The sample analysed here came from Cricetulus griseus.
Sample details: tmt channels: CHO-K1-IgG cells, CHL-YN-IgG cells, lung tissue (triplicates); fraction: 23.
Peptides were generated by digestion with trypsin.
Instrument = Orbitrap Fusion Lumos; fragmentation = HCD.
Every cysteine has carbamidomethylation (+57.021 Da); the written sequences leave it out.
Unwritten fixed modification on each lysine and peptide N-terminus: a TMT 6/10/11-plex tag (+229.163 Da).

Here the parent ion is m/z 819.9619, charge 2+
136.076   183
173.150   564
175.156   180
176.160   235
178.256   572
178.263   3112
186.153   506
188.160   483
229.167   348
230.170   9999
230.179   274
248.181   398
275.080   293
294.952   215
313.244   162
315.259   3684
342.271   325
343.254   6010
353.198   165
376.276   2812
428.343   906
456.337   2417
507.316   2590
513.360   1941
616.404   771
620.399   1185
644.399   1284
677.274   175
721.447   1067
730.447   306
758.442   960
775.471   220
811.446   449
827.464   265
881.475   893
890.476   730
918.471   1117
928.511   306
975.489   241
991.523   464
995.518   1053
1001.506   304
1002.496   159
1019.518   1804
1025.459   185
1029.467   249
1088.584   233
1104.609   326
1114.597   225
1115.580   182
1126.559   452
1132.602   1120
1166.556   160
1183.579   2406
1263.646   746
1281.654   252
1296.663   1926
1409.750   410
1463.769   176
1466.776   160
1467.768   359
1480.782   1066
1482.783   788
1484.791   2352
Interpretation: LIGMNCTLMK
Posterior probability: 99%
PTMs: only the fixed ones | Chemical formula: C65[13C]8H129N15[15N]2O18S3 | Error: +1.2 ppm | Bond coverage: 9 of 9 | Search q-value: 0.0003 | Protein match: Ribonucleoside-diphosphate reductase subunit M2 (Rrm2, G3I2K8) | Position in protein: 313-322 | Stretches of unproven order: none
Annotation: y1 (376.276) | y2 (507.316) | y3 (620.399) | y4 (721.447) | y5 (881.475) | y6 (995.518) | y7 (1126.559) | y8 (1183.579) | y9 (1296.663) | b1 (343.254) | b2 (456.337) | b3 (513.360) | b4 (644.399) | b5 (758.442) | b6 (918.471) | b7 (1019.518) | b8 (1132.602) | b9 (1263.646) | y8-NH3 (1166.556) | b7-H2O (1001.506) | b7-NH3 (1002.496) | b8-H2O (1114.597) | b8-NH3 (1115.580) | a1 (315.259) | a2 (428.343) | a4 (616.404) | a5 (730.447) | a6 (890.476) | a7 (991.523) | a8 (1104.609) | parent-NH3++ (811.446) | internal NC (275.080) | tag ion (230.170)